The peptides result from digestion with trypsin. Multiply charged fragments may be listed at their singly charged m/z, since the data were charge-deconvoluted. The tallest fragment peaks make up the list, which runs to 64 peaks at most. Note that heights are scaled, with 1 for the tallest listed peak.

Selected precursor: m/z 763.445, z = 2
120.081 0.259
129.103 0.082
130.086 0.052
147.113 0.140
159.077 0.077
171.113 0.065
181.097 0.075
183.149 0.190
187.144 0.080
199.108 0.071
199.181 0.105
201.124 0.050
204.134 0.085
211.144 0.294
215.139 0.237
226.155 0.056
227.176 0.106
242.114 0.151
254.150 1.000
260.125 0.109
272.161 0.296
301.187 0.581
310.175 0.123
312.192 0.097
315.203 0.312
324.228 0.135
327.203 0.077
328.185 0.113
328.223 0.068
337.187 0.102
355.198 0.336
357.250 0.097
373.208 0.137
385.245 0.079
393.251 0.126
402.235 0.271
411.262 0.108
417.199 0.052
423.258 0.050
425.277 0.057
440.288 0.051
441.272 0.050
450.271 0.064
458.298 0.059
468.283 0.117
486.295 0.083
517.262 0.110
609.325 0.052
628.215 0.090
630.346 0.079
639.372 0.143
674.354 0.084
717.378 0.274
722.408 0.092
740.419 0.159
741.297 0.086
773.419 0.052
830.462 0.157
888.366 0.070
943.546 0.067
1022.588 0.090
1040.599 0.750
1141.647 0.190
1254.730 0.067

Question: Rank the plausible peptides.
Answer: {"GTILTPLISLDTPGK": "99%"}

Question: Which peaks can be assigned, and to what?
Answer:
147.113: y1
204.134: y2
301.187: y3
402.235: y4
517.262: y5
630.346: y6
717.378: y7
830.462: y8
943.546: y9
1040.599: y10
1141.647: y11
1254.730: y12
159.077: b2
272.161: b3
385.245: b4
486.295: b5
129.103: y1-H2O
130.086: y1-NH3
1022.588: y10-H2O
254.150: b3-H2O
468.283: b5-H2O
357.250: a4
458.298: a5
171.113: internal-TP-CO
181.097: internal-TP-H2O
183.149: internal-PL-CO
187.144: internal-TI-CO
199.108: internal-TP
199.181: internal-IL-CO
201.124: internal-IS
211.144: internal-PL
215.139: internal-TI
227.176: internal-IL
312.192: internal-LTP
324.228: internal-PLI
328.223: internal-TIL
411.262: internal-PLIS
417.199: internal-SLDT
425.277: internal-ILTP
639.372: internal-PLISLD

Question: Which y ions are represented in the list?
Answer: y1, y2, y3, y4, y5, y6, y7, y8, y9, y10, y11 and y12.